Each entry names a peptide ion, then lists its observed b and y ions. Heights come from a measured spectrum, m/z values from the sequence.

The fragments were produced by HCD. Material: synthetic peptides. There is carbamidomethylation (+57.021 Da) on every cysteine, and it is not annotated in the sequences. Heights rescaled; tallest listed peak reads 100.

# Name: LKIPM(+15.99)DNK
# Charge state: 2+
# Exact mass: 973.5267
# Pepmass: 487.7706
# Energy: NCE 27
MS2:
[147.113,7] y1
[242.186,49] b2
[261.156,20] y2
[355.270,40] b3
[376.183,2] y3
[414.718,1] b7^2
[431.229,19] y7^2
[620.271,100] y5
[714.385,9] b6
[733.355,61] y6
[861.450,5] y7
$$$$

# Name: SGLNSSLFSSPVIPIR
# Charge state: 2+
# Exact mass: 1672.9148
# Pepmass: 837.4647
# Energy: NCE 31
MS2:
[145.061,1] b2
[175.119,10] y1
[258.145,9] b3
[372.188,10] b4
[385.256,81] y3
[459.220,8] b5
[498.340,11] y4
[546.252,4] b6
[659.336,4] b7
[694.461,47] y6
[781.493,31] y7
[806.404,2] b8
[868.525,71] y8
[980.468,2] b10
[1015.594,100] y9
[1128.678,39] y10
[1176.589,2] b12
[1215.710,31] y11
[1302.742,22] y12
[1416.785,8] y13
$$$$

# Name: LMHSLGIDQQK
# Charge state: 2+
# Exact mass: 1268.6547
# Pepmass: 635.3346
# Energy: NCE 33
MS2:
[147.113,29] y1
[245.132,3] b2
[275.171,12] y2
[320.168,3] b6^2
[382.191,50] b3
[403.230,13] y3
[434.223,2] b8^2
[469.223,19] b4
[498.253,4] b9^2
[513.272,100] y9^2
[518.257,23] y4
[578.793,14] y10^2
[582.307,6] b5
[631.341,8] y5
[639.328,11] b6
[688.362,46] y6
[752.412,9] b7
[801.446,40] y7
[867.439,10] b8
[888.479,73] y8
[995.498,6] b9
[1025.537,25] y9
[1123.556,3] b10
$$$$

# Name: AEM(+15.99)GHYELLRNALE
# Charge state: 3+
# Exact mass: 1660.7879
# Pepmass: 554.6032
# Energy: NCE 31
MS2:
[201.087,16] b2
[301.666,3] y5^2
[348.122,2] b3
[353.137,1] b6^2
[358.208,2] y6^2
[417.658,15] b7^2
[474.200,8] b8^2
[530.742,2] b9^2
[542.203,7] b5
[602.326,100] y5
[629.333,5] y10^2
[657.844,3] y11^2
[705.266,5] b6
[715.410,21] y6
[731.361,14] y12^2
[795.883,2] y13^2
[828.494,7] y7
[834.309,24] b7
[947.393,31] b8
[957.536,3] y8
[1060.477,5] b9
[1120.600,4] y9
$$$$

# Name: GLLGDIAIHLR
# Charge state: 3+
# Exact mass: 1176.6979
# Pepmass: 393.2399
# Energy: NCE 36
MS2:
[171.113,25] b2
[175.119,36] y1
[213.135,14] y3^2
[269.677,7] y4^2
[288.203,21] y2
[305.195,7] y5^2
[361.737,4] y6^2
[425.262,56] y3
[447.761,1] y8^2
[538.346,51] y4
[609.383,100] y5
[722.467,25] y6
[837.494,9] y7
[894.516,24] y8
$$$$

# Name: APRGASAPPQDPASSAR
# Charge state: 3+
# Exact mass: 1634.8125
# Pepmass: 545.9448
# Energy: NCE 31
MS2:
[169.097,4] b2
[175.119,4] y1
[294.659,18] y6^2
[306.167,4] b7^2
[352.172,2] y7^2
[354.693,26] b8^2
[403.219,7] b9^2
[420.220,8] y4
[453.257,3] b5
[464.728,10] y9^2
[467.249,4] b10^2
[491.257,9] y5
[513.254,51] y10^2
[524.762,2] b11^2
[573.289,2] b12^2
[588.310,82] y6
[608.807,2] b13^2
[611.326,100] b7
[703.337,25] y7
[708.379,5] b8
[831.396,9] y8
[928.448,30] y9
[933.490,3] b10
[1048.517,13] b11
$$$$

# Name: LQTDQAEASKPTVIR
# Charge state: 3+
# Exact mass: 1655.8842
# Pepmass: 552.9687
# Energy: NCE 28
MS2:
[175.119,3] y1
[242.150,19] b2
[293.190,3] y5^2
[343.198,2] b3
[436.272,4] y8^2
[500.793,3] y9^2
[536.311,7] y10^2
[585.372,20] y5
[600.341,10] y11^2
[657.854,13] y12^2
[708.378,100] y13^2
[713.467,3] y6
[772.407,9] y14^2
[800.499,7] y7
[871.536,8] y8
[1000.579,5] y9
[1071.616,4] y10
$$$$

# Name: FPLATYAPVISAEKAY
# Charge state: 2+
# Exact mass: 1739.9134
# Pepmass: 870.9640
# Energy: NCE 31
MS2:
[245.128,100] b2
[358.213,60] b3
[381.213,42] y3
[429.250,56] b4
[510.256,22] y4
[530.297,35] b5
[581.293,14] y5
[668.325,99] y6
[693.361,28] b6
[764.398,49] b7
[780.427,32] b15^2
[781.409,22] y7
[797.430,18] y15^2
[880.477,18] y8
[960.519,49] b9
[977.530,94] y9
[1048.567,49] y10
[1211.631,38] y11
[1312.678,56] y12
[1360.715,15] b13
[1383.715,46] y13
[1496.800,32] y14
$$$$

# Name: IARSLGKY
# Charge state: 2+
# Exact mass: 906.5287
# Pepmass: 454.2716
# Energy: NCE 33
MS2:
[182.081,45] y1
[185.128,5] b2
[310.176,8] y2
[341.230,12] b3
[363.735,13] b7^2
[367.198,3] y3
[397.730,3] y7^2
[428.262,14] b4
[541.346,28] b5
[567.314,1] y5
[598.367,100] b6
[723.415,6] y6
[726.462,47] b7
[794.452,18] y7
$$$$

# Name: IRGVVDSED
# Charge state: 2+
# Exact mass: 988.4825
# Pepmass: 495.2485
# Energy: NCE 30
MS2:
[134.045,59] y1
[263.087,11] y2
[263.179,2] b5^2
[270.192,6] b2
[320.692,9] b6^2
[327.214,1] b3
[350.119,6] y3
[364.208,10] b7^2
[426.282,26] b4
[428.730,2] b8^2
[465.146,2] y4
[525.351,55] b5
[564.215,1] y5
[640.378,100] b6
[727.410,84] b7
[856.452,55] b8
[876.406,3] y8
$$$$